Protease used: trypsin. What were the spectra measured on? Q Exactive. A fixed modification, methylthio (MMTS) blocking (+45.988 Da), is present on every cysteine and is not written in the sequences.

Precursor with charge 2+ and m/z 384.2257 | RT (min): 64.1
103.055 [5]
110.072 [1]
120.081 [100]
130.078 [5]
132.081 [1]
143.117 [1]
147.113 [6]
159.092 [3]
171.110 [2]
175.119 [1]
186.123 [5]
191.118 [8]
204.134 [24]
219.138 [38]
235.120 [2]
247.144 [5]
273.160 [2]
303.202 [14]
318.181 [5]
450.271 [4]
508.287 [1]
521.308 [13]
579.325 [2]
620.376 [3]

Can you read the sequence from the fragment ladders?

In neutral form, the 2+ precursor at m/z 384.2257 has a mass of 766.437 Da.

y ions read from the C-terminal end; the starting point is water plus a proton (19.018):
y1 147.113: +128.095 = K
y? 303.202: +156.089 = possibly R, or G + V
y? 450.271: +147.069 = F
y? 521.308: +71.037 = A
y? 620.376: +99.068 = V
Subtracting the last y ion from MH+: 147.07 = F

b ladder (N-terminus first), start = proton (1.007):
b2 247.144: +246.137 = possibly F + V
b3 318.181: +71.037 = A

So far the sequence reads FVAF[156.089 Da]K, with masses in place of the unread parts.

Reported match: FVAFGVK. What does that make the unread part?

GV weighs 156.090, for the gap of 156.089.
Total: 766.438 Da calculated, 766.437 Da from the precursor.

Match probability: 90%
Next best: FVAFVGK (10%)
Annotated peaks for the first candidate: 147.113 = y1, 303.202 = y3, 450.271 = y4, 521.308 = y5, 620.376 = y6, 247.144 = b2, 318.181 = b3, 120.081 = imm F